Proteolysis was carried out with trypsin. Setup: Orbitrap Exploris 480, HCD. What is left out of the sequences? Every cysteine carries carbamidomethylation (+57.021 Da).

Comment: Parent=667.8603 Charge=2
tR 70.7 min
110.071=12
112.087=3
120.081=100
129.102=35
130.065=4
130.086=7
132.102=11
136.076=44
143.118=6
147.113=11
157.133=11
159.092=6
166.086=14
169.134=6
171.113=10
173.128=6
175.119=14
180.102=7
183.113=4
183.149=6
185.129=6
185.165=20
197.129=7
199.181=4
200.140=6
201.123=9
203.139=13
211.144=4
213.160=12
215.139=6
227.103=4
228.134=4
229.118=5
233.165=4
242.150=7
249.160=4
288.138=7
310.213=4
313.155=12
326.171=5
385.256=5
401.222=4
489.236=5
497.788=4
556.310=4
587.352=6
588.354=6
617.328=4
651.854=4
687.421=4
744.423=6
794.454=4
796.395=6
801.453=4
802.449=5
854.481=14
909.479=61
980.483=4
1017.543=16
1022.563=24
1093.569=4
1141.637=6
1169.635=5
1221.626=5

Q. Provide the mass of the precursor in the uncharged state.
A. 1333.706 Da, i.e. (m/z − 1.00728) × 2.

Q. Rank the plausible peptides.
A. IGALARPDDIFF
Chance of being right: 99%

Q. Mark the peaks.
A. {"166.086": "y1", "313.155": "y2", "980.483": "y8", "1093.569": "y9", "1221.626": "y11", "171.113": "b2", "242.150": "b3", "794.454": "b8", "909.479": "b9", "1022.563": "b10", "1169.635": "b11", "143.118": "a2", "1141.637": "a11", "112.087": "R-NH3 immonium", "120.081": "F immonium"}

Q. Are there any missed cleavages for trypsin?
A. It has none.

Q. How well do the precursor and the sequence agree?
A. Calculation gives m/z 667.8588, hence an error of +2.3 ppm.

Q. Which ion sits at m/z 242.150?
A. Peak at m/z 242.150, assigned b3: the first 3 residues (IGA), charge 1+.